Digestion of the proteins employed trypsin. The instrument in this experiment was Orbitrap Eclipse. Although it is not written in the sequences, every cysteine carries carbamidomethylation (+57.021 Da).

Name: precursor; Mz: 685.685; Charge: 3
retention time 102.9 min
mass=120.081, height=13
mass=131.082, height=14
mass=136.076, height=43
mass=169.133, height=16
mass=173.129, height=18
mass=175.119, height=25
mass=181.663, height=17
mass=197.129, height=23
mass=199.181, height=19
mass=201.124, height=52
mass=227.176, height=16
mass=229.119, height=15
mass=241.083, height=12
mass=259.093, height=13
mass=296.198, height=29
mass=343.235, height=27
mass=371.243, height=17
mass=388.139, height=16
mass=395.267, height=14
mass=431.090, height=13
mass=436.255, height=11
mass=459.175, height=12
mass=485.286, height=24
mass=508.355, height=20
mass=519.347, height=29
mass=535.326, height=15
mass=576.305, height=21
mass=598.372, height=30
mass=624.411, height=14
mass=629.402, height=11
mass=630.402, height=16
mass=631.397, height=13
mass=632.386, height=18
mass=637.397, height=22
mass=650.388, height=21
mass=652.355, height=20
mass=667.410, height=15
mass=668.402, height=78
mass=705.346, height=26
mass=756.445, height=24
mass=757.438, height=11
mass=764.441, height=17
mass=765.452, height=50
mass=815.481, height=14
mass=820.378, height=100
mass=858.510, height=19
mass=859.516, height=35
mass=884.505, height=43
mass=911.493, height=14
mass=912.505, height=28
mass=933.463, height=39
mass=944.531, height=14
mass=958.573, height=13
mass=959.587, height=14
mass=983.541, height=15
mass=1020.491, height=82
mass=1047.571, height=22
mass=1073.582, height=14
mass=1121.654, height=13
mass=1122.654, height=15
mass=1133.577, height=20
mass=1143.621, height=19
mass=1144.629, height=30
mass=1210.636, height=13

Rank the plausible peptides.
DLSSLETVYYGASAINPVR (99%)

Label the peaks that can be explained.
Imm-Y at 136.076 | y1 at 175.119 | a2 at 201.124 | b2 at 229.119 | y3 at 371.243 | y4 at 485.286 | y5 at 598.372 | y7 at 756.445 | y9 at 884.505 | y10 at 1047.571 | y11 at 1210.636
Likely co-fragmented peptide: SAPVVVLEQLSIDESDQVK, charge 3, m/z 686.03; its peaks: y5 at 576.305 | y6 at 705.346 | y7 at 820.378 | y8 at 933.463 | y9 at 1020.491 | y10 at 1133.577